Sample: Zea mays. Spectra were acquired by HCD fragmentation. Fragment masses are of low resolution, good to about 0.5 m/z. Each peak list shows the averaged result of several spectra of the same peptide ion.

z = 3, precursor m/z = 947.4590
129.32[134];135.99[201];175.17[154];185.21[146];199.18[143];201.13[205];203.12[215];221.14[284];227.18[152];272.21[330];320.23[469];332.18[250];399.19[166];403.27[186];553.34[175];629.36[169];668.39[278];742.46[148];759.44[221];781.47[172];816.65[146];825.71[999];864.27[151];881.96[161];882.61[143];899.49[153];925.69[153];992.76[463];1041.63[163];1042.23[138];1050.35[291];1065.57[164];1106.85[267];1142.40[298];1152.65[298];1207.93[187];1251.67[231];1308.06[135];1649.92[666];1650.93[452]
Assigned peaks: a(2) 175.17, b(2)-H2O 185.21, b(2) 203.12, b(3) 332.18, b(4) 403.27, y(4) 553.34, b(6)-NH3 629.36, y(5) 668.39, b(7)-NH3 742.46, b(7) 759.44, y(6) 781.47, y(14)-H2O++ 816.65, y(14)++ 825.71, y(15)++ 881.96, y(18)++ 1041.63, y(8) 1065.57, y(9) 1152.65, y(10) 1251.67, y(14) 1649.92, y(14) iso1 1650.93
Interpretation: SDEAENIGYVIPTTVVSHFLN[Deamidated]DYQK (high); else SDEAENIGYVIPTTVVSHFLNDYQ[Deamidated]K (very low)
The fragments leave the site open.
Modified residues: deamidation on N21
Elemental formula: C127H190N30O44
Calculated mass: 2839.3552 Da
Intensity explained: 55%
Bonds covered: 12 of 24
Order not fixed by the main ion series: S1-D2, E5-I7, G8-V10, P12-V15, H18-F19, D22-K25